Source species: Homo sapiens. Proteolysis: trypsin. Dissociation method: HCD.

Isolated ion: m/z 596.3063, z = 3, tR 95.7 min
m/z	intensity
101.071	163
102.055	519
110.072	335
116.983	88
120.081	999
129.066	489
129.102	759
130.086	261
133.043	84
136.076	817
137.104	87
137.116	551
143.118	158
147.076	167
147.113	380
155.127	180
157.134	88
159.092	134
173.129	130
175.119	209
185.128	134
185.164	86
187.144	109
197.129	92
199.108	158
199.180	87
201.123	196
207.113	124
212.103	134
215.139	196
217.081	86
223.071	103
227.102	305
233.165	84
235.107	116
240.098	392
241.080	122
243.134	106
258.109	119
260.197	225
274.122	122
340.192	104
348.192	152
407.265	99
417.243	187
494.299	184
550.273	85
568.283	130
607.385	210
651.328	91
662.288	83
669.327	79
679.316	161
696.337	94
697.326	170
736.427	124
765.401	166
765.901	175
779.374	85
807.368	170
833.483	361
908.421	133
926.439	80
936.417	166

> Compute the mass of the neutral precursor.
1785.897 Da = 3 × (m/z − 1.00728).

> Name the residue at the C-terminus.
Lysine [K].

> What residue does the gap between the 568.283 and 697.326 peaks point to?
The interval measures 129.043 and matches glutamate (E), residue mass 129.043.

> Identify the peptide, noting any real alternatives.
1. EQGPREQEPELSFLK, probability 99%

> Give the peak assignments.
147.113 is y1 | 260.197 is y2 | 407.265 is y3 | 494.299 is y4 | 607.385 is y5 | 736.427 is y6 | 833.483 is y7 | 417.243 is y7(2+) | 765.401 is y13(2+) | 258.109 is b2 | 568.283 is b5 | 697.326 is b6 | 129.102 is y1-H2O | 130.086 is y1-NH3 | 240.098 is b2-H2O | 241.080 is b2-NH3 | 550.273 is b5-H2O | 679.316 is b6-H2O | 807.368 is b7-H2O | 936.417 is b8-H2O | 102.055 is a1 | 669.327 is a6 | 173.129 is int LS-CO | 199.108 is int EP-CO | 201.123 is int LS | 207.113 is int SF-CO | 215.139 is int EL-CO | 227.102 is int EP | 235.107 is int SF | 243.134 is int EL | 348.192 is int LSF | 101.071 is imm Q | 120.081 is imm F | 765.901 is y13(2+) M+1